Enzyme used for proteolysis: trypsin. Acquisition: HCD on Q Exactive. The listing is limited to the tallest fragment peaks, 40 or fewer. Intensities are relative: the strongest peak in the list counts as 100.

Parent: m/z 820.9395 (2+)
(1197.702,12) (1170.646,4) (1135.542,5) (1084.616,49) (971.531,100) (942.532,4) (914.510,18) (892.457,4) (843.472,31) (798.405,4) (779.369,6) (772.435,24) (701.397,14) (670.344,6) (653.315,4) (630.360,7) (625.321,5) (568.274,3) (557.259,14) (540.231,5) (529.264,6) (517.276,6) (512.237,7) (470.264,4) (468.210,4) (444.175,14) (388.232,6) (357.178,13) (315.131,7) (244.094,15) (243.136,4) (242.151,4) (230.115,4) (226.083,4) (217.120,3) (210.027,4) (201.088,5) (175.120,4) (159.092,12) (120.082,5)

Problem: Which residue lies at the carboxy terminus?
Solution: The residue is arginine (R).

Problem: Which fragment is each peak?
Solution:
175.12  y1 +R
388.23  y4 +AAA
517.28  y5 +E
630.36  y6 +I
701.40  y7 +A
772.44  y8 +A
843.47  y9 +A
914.51  y10 +A
971.53  y11 +G
1084.62  y12 +L
1197.70  y13 +L
201.09  b2 +AE
315.13  b3 +N
444.18  b4 +E
557.26  b5 +L
670.34  b6 +L
798.41  b8 +GA
540.23  b5-NH3
653.32  b6-NH3
529.26  a5
226.08  EN-H2O internal
242.15  LGA internal
243.14  EL internal
244.09  EN internal
357.18  NEL internal
470.26  NELL internal

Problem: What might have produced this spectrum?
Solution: AENELLGAAAAIEAAAR (99%)

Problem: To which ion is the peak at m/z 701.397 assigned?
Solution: mz=701.397; ion=y7; description=the last 7 residues (AIEAAAR), charge 1+

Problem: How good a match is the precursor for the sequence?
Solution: Calculated m/z 820.9338 implies an error of +7.0 ppm.